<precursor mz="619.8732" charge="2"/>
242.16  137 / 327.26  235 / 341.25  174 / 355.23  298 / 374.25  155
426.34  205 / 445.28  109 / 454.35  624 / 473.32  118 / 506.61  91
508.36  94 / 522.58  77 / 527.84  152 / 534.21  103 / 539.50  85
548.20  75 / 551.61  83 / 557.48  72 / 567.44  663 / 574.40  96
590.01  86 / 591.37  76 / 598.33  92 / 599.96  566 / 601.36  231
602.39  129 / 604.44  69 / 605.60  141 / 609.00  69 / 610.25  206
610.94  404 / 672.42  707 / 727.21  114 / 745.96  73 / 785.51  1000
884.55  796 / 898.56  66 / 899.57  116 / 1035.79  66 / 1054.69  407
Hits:
  AIGLVLPELEGK (0.99)
Modified residues: none
Calculated mass: 1237.7282 Da
Share of listed intensity explained: 64%
Backbone bonds with an ion: 6 of 11
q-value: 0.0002
Observed mass: 1237.732 Da
Order taken from the database: A1-I2, P7-E10, G11-K12
Annotation: 242.16 (b3) | 327.26 (a4) | 355.23 (b4) | 426.34 (a5) | 454.35 (b5) | 527.84 (y10 2+) | 557.48 (y5-H2O) | 567.44 (b6) | 610.94 (prec-H2O 2+) | 672.42 (y6) | 785.51 (y7) | 884.55 (y8) | 1035.79 (b10) | 1054.69 (y10)

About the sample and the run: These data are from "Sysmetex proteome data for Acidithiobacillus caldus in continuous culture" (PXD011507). Sample organism: Acidithiobacillus caldus. Enzyme used for proteolysis: trypsin. Fragmentation was carried out by CID, with LTQ Orbitrap Elite as the instrument. Low-resolution MS/MS; allow 0.5 m/z on fragment masses.